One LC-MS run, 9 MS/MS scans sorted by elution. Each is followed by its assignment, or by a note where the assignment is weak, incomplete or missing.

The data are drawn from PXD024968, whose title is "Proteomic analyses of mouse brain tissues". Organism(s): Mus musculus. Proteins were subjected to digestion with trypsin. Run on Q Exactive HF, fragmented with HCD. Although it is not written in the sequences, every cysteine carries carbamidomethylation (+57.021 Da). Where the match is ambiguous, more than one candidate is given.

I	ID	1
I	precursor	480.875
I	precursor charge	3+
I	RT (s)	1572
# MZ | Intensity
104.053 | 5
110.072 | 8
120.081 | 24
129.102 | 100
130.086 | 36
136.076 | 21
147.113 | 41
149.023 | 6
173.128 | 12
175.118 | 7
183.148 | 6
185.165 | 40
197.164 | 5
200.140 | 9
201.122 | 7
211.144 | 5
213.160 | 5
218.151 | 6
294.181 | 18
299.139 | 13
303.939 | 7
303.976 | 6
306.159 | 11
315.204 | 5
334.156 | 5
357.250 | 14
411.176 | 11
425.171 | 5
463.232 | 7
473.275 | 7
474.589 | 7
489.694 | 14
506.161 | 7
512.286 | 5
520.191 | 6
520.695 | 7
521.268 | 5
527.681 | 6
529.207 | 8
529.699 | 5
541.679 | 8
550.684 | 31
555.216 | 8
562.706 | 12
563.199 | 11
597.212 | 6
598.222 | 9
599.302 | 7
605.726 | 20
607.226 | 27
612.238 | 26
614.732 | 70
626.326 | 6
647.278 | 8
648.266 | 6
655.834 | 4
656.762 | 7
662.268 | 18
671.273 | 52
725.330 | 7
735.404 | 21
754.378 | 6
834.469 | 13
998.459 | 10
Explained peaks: imm M at 104.053; y1-H2O at 129.102; y1-NH3 at 130.086; y1 at 147.113; a2 at 185.165; y2-H2O at 200.140; y2-NH3 at 201.122; b2 at 213.160; y2 at 218.151; y4 at 463.232; y9-H2O++ at 520.191; y9-NH3++ at 520.695; y9++ at 529.207; y11-H2O++ at 605.726; y11++ at 614.732; y12-H2O++ at 662.268; y12++ at 671.273
Proposed sequence: VLGNPSNEEMNAK with a calcium ion in place of two protons (+37.947 Da) (unlocalised) (confidence 90%)

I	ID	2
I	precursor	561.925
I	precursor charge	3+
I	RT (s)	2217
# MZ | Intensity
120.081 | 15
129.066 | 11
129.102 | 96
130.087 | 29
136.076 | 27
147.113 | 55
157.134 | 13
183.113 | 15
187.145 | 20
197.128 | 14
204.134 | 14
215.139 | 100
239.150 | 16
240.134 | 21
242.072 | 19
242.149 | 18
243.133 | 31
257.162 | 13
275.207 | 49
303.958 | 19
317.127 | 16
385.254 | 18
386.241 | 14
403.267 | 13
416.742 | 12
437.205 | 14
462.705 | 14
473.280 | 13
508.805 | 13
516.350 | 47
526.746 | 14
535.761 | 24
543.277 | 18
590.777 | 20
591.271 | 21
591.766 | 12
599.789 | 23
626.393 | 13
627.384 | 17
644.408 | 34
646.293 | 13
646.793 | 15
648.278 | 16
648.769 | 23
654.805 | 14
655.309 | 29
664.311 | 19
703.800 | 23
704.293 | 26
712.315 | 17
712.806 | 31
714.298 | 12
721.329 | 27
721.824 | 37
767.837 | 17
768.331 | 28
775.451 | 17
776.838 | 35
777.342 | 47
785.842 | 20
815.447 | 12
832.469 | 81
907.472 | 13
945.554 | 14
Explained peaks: y1-H2O at 129.102; y1-NH3 at 130.087; y1 at 147.113; a2 at 215.139; internal QL at 242.149; b2 at 243.133; internal QK at 257.162; y2 at 275.207; internal GMQ at 317.127; y3-H2O at 385.254; y3-NH3 at 386.241; y3 at 403.267; y7++ at 416.742; y8++ at 473.280; y9++ at 508.805; y4 at 516.350; y5-NH3 at 627.384; y5 at 644.408; y11-H2O++ at 654.805; y12-H2O++ at 712.315; y12-NH3++ at 712.806; y12++ at 721.329; y6 at 775.451; y13-H2O++ at 776.838; y13-H2O++ isotope at 777.342; y13++ at 785.842; y7-NH3 at 815.447; y7 at 832.469; y8 at 945.554
Proposed sequence: IEDEQALGMQLQKK plus an iron(III) ion in place of three protons (+52.911 Da), site not determined (confidence 90%)

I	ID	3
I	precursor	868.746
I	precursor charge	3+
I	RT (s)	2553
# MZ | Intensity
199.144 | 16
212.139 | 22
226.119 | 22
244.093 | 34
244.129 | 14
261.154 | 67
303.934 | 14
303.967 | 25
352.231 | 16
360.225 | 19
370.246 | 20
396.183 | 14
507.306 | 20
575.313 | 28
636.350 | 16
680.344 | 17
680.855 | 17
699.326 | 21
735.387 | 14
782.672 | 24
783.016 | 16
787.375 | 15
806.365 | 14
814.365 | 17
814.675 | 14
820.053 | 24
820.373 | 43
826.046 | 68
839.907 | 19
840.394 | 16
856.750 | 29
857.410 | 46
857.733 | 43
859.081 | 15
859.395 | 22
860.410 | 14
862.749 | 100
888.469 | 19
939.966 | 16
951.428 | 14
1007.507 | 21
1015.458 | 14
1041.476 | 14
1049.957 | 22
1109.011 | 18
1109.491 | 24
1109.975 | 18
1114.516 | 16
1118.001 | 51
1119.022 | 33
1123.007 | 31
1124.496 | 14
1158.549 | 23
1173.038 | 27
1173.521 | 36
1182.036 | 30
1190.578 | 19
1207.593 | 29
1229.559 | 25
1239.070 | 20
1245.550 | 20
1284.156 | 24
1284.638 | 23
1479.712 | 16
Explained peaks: y2-NH3 at 244.129; y2 at 261.154; b3-H2O at 352.231; y3 at 360.225; b3 at 370.246; b4 at 507.306; y5 at 575.313; b5 at 636.350; y12++ at 699.326; y21+++ at 826.046; b14++ at 839.907; precursor-H2O+++ at 862.749; b8 at 1007.507; b17++ at 1015.458; b18-H2O++ at 1049.957; y19-H2O++ at 1109.011; y19-NH3++ at 1109.491; y19++ at 1118.001; b19++ at 1123.007; y20-H2O++ at 1173.038; y20-NH3++ at 1173.521; y20++ at 1182.036; b10-NH3 at 1190.578; b10 at 1207.593; b21++ at 1229.559
Proposed sequence: KIQHELEEAEERADIAESQVNK and a calcium ion in place of two protons (+37.947 Da), position not fixed by the fragments (confidence 45%); KLQHELEEAEERADIAESQVNK, carrying a calcium ion in place of two protons (+37.947 Da) at an undetermined site (confidence 45%)

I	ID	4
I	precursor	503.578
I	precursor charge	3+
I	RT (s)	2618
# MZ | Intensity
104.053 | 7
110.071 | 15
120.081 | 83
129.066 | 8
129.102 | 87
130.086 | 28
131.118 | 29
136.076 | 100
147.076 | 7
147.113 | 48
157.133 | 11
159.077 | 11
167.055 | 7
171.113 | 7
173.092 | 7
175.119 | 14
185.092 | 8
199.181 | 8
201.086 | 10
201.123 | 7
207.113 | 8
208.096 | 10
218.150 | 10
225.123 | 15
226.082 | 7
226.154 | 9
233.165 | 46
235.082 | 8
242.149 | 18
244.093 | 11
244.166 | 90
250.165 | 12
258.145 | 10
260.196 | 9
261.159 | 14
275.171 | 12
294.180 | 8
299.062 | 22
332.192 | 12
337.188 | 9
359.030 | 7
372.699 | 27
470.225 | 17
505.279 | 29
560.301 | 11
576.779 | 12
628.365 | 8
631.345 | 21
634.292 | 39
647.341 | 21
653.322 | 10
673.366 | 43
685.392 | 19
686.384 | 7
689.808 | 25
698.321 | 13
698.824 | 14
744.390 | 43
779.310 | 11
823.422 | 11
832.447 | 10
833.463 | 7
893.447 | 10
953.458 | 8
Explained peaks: y1-H2O at 129.102; y1-NH3 at 130.086; y1 at 147.113; y2-NH3 at 201.123; y2 at 218.150; b2-NH3 at 225.123; b2 at 242.149; y3 at 332.192; y11++ at 576.779; y12++ at 634.292; y6 at 653.322; y13-NH3++ at 689.808; y13++ at 698.321; y13++ isotope at 698.824; y8 at 823.422
Proposed sequence: LQDAEEAVEAVNAK and a sodium ion in place of a proton (+21.982 Da), position not fixed by the fragments (confidence 90%)

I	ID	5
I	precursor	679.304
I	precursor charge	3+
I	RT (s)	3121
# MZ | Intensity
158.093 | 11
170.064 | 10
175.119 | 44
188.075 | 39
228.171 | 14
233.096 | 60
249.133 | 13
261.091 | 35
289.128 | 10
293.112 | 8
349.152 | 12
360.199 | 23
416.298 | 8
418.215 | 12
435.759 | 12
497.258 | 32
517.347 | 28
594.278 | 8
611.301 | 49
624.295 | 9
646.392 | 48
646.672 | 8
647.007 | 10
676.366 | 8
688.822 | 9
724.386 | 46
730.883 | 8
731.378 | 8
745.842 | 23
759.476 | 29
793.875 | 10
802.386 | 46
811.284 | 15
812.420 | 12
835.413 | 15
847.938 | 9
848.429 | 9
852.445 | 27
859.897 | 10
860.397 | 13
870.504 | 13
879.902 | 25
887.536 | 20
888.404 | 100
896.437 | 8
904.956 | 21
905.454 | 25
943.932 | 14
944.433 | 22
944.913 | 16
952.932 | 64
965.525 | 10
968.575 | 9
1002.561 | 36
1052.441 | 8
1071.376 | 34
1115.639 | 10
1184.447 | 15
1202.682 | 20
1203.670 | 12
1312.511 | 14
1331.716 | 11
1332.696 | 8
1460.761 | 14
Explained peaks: y1-NH3 at 158.093; y1 at 175.119; a2 at 233.096; y4++ at 249.133; b2 at 261.091; y3 at 360.199; y7-NH3++ at 418.215; y4 at 497.258; y5-NH3 at 594.278; y5 at 611.301; y11++ at 688.822; y6 at 724.386; y12++ at 745.842; y13-NH3++ at 793.875; y13++ at 802.386; b7 at 811.284; y7-NH3 at 835.413; y7 at 852.445; y14++ at 859.897; y14++ isotope at 860.397; y15-NH3++ at 879.902; y15++ at 888.404; y16-H2O++ at 943.932; y16-H2O++ isotope at 944.433; y16++ at 952.932; y8 at 965.525; b9 at 1071.376; b11 at 1312.511
Proposed sequence: MEGDLNEMEIQLNHANR with a sodium ion in place of a proton (+21.982 Da) (unlocalised) (confidence 90%)

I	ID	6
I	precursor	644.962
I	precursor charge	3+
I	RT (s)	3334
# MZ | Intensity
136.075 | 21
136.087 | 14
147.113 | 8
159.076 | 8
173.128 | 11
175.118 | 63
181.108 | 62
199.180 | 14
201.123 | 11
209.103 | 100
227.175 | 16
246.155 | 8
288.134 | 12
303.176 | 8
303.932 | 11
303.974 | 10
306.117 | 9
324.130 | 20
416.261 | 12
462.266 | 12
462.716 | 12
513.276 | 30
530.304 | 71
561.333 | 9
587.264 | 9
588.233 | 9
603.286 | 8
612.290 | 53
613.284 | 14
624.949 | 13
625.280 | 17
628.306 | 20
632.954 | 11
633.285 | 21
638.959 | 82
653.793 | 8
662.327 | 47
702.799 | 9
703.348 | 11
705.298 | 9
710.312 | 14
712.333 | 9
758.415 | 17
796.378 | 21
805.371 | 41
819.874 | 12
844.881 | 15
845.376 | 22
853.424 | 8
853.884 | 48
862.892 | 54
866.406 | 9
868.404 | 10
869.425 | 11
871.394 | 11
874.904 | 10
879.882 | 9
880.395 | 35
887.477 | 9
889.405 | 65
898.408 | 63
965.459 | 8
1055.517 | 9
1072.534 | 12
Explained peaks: none made
Proposed sequence: unassigned

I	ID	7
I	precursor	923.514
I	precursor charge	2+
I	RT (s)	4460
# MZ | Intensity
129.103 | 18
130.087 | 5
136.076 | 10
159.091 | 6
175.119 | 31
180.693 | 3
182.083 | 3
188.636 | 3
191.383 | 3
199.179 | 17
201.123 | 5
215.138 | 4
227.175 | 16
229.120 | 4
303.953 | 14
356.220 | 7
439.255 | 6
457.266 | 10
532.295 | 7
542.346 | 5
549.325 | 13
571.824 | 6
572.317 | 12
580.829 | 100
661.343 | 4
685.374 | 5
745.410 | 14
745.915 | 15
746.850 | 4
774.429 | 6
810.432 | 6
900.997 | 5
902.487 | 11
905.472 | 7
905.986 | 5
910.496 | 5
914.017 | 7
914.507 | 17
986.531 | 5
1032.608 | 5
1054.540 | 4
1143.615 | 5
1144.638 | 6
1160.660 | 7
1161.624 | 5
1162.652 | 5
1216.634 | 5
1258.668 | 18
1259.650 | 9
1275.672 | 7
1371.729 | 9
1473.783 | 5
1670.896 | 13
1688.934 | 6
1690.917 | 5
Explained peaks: y1 at 175.119; a2 at 199.179; internal ID-CO at 201.123; internal TI at 215.138; b2 at 227.175; internal ID at 229.120; b3 at 356.220; b4-H2O at 439.255; b4 at 457.266; y4-NH3 at 532.295; y4 at 549.325; y9-H2O++ at 571.824; y9-NH3++ at 572.317; y9++ at 580.829; y5-NH3 at 661.343; b6 at 685.374; y12++ at 745.410; y12++ isotope at 745.915; y6-NH3 at 774.429; y7-NH3 at 902.487; precursor-H2O++ at 914.017; precursor-NH3++ at 914.507; y8 at 1032.608; y9-NH3 at 1143.615; y9 at 1160.660; y10-NH3 at 1258.668; y10 at 1275.672; y11-NH3 at 1371.729; b14 at 1670.896
Proposed sequence: LLETIDQLQLEFARR with an M+1 precursor (confidence 99%)
PTMs: none; Order not shown by the fragments: L8-E11, F12-R14

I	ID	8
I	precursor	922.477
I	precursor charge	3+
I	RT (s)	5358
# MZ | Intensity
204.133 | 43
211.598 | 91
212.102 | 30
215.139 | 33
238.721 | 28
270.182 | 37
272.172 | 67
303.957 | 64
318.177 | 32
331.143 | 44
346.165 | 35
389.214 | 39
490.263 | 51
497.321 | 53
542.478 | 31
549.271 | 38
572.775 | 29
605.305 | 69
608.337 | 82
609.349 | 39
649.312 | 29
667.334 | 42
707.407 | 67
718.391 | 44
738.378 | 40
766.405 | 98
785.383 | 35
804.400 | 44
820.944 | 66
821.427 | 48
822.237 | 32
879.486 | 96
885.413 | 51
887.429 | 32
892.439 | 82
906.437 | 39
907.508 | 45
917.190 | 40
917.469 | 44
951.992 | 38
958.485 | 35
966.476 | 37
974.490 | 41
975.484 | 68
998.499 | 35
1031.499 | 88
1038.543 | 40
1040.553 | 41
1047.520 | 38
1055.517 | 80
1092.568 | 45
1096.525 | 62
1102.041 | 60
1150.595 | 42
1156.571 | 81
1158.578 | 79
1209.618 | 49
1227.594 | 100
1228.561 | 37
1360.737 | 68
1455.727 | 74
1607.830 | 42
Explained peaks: y2 at 204.133; internal VIG at 270.182; y3 at 318.177; internal IGC at 331.143; y4 at 389.214; y5 at 490.263; y12-H2O++ at 605.305; b6 at 667.334; y7 at 738.378; b7 at 766.405; b8 at 879.486; y8 at 885.413; y9 at 998.499; y10 at 1055.517; y11-CH4SO at 1092.568; b10 at 1096.525; y11 at 1156.571; b11 at 1209.618; y12 at 1227.594; y14 at 1455.727; b15 at 1607.830
Proposed sequence: ISHTDLVIGCLVDLATGLM[Oxidation]TFTANGK with an M+2 precursor (confidence 99%)
PTMs: oxidation on M19; Order not shown by the fragments: I1-L6, G9-C10, D13-L14, T20-F21, G25-K26

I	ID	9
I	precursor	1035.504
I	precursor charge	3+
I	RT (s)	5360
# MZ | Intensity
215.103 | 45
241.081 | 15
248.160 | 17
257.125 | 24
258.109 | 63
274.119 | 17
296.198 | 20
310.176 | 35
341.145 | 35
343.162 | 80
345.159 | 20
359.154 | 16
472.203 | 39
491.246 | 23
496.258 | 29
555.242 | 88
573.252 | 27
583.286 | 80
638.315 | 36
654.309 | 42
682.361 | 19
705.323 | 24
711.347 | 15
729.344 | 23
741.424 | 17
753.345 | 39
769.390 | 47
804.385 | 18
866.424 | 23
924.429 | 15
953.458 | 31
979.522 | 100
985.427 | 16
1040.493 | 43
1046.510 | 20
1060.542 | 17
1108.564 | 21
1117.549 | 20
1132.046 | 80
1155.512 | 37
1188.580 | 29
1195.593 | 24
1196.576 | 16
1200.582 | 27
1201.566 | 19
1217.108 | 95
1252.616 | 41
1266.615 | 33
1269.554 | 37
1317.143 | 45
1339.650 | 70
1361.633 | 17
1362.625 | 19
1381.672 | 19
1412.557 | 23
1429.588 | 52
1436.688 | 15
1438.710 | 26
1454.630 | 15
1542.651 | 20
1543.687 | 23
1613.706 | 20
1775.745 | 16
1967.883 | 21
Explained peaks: b2 at 215.103; internal QE at 258.109; internal SW at 274.119; internal PVV at 296.198; y2 at 310.176; internal QET-H2O at 341.145; b3 at 343.162; internal QET at 359.154; b4 at 472.203; y3 at 496.258; b5-H2O at 555.242; b5 at 573.252; y4 at 583.286; b6-H2O at 654.309; y5 at 682.361; y13-NH3++ at 711.347; b7 at 729.344; y6 at 769.390; y8 at 979.522; y9 at 1108.564; y20++ at 1132.046; y21++ at 1188.580; y10 at 1195.593; y22++ at 1217.108; y11 at 1252.616; y23++ at 1266.615; y24++ at 1317.143; y12 at 1339.650; y25++ at 1381.672; y26-H2O++ at 1436.688; y13 at 1438.710; y17 at 1967.883
Proposed sequence: DVQETVGLPVVFECAVSGSEPISVSWYK plus a sodium ion in place of a proton (+21.982 Da), site not determined (confidence 90%)